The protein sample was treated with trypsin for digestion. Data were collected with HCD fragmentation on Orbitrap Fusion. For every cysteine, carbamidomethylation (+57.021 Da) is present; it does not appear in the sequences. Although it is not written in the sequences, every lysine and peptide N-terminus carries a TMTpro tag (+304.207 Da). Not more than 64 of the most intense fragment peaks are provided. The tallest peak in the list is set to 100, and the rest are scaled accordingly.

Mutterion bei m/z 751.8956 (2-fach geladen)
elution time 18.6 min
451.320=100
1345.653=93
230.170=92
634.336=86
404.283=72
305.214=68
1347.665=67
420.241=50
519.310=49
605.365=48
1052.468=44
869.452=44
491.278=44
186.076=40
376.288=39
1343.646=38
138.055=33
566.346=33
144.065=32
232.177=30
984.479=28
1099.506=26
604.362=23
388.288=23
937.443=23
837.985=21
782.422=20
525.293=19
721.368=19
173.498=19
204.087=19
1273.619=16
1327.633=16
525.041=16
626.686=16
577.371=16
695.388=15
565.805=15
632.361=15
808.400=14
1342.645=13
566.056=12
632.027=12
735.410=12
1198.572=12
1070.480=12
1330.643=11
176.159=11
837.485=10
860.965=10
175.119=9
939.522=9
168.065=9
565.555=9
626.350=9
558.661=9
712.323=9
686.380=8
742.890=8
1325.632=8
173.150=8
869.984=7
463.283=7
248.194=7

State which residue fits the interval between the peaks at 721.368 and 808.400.
They sit 87.032 apart, and that matches serine (S) (residue mass 87.032).

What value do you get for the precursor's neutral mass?
1501.777 Da. Working: subtract the proton mass 1.00728 from the m/z, then multiply by 2.

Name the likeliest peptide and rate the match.
VDDSSEDK, probability 99%

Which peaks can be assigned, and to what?
305.21 → tag ion
376.29 → a1
404.28 → b1
451.32 → y1
519.31 → b2
566.35 → y2
634.34 → b3
695.39 → y3
721.37 → b4
742.89 → p-H2O^2+
782.42 → y4
808.40 → b5
869.45 → y5
937.44 → b6
984.48 → y6
1052.47 → b7
1099.51 → y7

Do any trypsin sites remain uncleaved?
Missed sites: 0.

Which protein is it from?
Alanine--tRNA ligase, cytoplasmic (Aars1, P50475), residues 551 to 558.